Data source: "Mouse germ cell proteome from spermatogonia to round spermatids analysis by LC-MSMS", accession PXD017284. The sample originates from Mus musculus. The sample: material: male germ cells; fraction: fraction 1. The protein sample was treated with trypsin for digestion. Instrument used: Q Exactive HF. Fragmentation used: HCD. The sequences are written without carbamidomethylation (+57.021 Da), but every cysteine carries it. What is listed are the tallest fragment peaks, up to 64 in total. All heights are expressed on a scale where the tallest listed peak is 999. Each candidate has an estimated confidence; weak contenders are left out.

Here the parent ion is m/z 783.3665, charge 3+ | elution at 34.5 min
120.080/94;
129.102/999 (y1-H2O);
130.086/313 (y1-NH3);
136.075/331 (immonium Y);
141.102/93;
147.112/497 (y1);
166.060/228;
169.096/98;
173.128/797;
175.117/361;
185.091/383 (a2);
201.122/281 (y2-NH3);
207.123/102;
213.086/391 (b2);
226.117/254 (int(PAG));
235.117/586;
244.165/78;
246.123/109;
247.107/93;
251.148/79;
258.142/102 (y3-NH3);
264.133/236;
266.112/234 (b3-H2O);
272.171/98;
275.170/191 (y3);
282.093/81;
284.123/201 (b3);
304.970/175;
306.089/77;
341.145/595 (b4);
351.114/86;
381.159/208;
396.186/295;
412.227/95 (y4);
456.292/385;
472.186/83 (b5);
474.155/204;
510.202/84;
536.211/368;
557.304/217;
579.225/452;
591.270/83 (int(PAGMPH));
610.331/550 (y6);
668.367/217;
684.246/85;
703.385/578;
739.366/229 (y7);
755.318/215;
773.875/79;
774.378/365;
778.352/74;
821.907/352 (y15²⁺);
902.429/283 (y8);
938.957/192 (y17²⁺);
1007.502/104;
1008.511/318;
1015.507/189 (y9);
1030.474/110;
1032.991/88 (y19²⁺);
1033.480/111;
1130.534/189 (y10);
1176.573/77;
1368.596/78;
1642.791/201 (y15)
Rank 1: DPAGMPHPETGKDLYEPTHGAK - 0.99
PTMs: none | Molecular formula: C102H154N28O34S | Monoisotopic mass: 2347.0903 Da | Precursor mass error: -5.4 ppm | Explained intensity: 47% | Cleavages seen: 13 of 21 | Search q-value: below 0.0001 | Protein match: Bifunctional 3'-phosphoadenosine 5'-phosphosulfate synthase 1 (Papss1, Q60967) | Protein positions: 523-544 | Organism: Mus musculus | Measured neutral mass: 2347.078 Da